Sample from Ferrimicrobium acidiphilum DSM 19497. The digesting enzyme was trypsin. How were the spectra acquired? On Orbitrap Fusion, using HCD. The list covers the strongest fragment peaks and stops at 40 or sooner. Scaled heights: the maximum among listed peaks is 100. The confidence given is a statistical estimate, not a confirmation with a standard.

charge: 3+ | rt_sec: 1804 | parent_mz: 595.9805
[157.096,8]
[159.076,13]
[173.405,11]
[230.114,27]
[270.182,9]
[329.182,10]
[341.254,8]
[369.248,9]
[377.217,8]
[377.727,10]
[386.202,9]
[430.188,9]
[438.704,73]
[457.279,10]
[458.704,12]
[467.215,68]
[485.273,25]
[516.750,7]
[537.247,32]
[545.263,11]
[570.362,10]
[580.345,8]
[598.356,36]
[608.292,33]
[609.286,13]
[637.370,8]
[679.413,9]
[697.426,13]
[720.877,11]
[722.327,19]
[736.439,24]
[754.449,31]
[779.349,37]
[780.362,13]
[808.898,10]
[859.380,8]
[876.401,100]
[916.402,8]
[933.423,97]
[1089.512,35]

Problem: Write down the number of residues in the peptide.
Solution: A total of 19 residues.

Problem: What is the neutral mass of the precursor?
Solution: First m/z − 1.00728, then × 3: 1784.920 Da.

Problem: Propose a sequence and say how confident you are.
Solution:
1) TGAVGVLVGVGPGNAC(cam)TTR (0.99)

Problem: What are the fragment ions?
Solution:
* 157.10 = internal VG
* 159.08 = b2
* 230.11 = b3
* 270.18 = internal GVL
* 329.18 = b4
* 369.25 = internal VGVL
* 377.22 = y3
* 386.20 = b5
* 430.19 = y8-NH3++
* 438.70 = y8++
* 457.28 = a6
* 458.70 = y9-NH3++
* 467.22 = y9++
* 485.27 = b6
* 516.75 = y10++
* 537.25 = y4
* 545.26 = y11++
* 570.36 = a7
* 580.35 = b7-H2O
* 598.36 = b7
* 679.41 = b8-H2O
* 697.43 = b8
* 722.33 = y6
* 736.44 = b9-H2O
* 754.45 = b9
* 779.35 = y7
* 859.38 = y8-NH3
* 876.40 = y8
* 916.40 = y9-NH3
* 933.42 = y9
* 1089.51 = y11